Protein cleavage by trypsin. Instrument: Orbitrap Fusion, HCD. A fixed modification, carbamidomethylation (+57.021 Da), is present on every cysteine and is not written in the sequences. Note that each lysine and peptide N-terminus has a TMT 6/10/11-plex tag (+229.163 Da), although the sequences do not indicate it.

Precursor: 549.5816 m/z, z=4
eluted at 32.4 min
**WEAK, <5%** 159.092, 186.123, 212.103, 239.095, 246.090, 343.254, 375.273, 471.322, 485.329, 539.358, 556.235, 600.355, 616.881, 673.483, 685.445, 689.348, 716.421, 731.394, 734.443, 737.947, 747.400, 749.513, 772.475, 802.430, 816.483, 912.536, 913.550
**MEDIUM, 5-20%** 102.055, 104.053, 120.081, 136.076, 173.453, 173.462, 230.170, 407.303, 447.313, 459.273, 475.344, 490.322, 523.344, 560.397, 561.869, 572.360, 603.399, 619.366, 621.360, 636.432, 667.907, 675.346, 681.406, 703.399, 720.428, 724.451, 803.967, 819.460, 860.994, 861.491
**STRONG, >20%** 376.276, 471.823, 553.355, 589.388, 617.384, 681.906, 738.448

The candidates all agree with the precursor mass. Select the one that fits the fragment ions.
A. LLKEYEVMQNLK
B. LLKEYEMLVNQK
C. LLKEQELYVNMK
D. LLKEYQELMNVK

Select D (LLKEYQELMNVK). Match counts for b and y ions: 6 for A, 5 for B, 7 for C and 13 for D.

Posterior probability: 99%
Fragment matches:
* 102.055 = immonium E
* 104.053 = immonium M
* 136.076 = immonium Y
* 230.170 = whole tag
* 246.090 = internal MN
* 343.254 = b1
* 376.276 = y1
* 407.303 = b3²⁺
* 471.823 = b4²⁺
* 475.344 = y2
* 553.355 = b5²⁺
* 572.360 = y3-NH3
* 589.388 = y3
* 617.384 = b6²⁺
* 681.906 = b7²⁺
* 703.399 = y4-NH3
* 720.428 = y4
* 738.448 = b8²⁺
* 803.967 = b9²⁺
* 816.483 = y5-NH3
* 860.994 = b10²⁺
* 861.491 = y10-H2O²⁺
Likely also present: FIEPPVLNMK (3+, m/z 549.33): b2 490.322, b3 619.366, y3 621.360, b4 716.421, y4 734.443, b6 912.536